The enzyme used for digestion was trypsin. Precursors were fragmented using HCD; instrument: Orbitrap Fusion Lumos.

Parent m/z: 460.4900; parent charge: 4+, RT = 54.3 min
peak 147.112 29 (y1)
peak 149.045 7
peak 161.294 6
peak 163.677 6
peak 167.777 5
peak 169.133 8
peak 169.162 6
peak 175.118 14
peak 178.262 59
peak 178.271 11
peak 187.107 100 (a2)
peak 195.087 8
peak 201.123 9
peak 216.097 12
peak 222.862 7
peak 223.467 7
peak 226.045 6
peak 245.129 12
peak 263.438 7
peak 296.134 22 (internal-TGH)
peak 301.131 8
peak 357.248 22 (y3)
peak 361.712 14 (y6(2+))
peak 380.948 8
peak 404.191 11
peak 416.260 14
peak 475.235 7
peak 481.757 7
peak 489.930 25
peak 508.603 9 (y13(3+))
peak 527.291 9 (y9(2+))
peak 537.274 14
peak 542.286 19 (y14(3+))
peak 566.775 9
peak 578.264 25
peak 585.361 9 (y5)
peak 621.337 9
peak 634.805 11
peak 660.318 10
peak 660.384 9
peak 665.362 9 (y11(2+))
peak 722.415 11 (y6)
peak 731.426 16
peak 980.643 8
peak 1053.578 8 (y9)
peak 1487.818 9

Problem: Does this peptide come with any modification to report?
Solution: No, nothing to report.

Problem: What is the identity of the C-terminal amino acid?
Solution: That is lysine (K).

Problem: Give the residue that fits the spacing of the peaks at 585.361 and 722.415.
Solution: The gap amounts to 137.054; the matching residue is histidine (H) at residue mass 137.059.

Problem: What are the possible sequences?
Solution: {"DVTGHYISPFHDIPLK": 0.99}

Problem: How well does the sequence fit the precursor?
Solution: Theoretical m/z = 460.4913, thus error = -2.9 ppm.

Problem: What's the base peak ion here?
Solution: That's a2 at m/z 187.107, in other words the first 2 residues (DV), charge 1+, minus CO.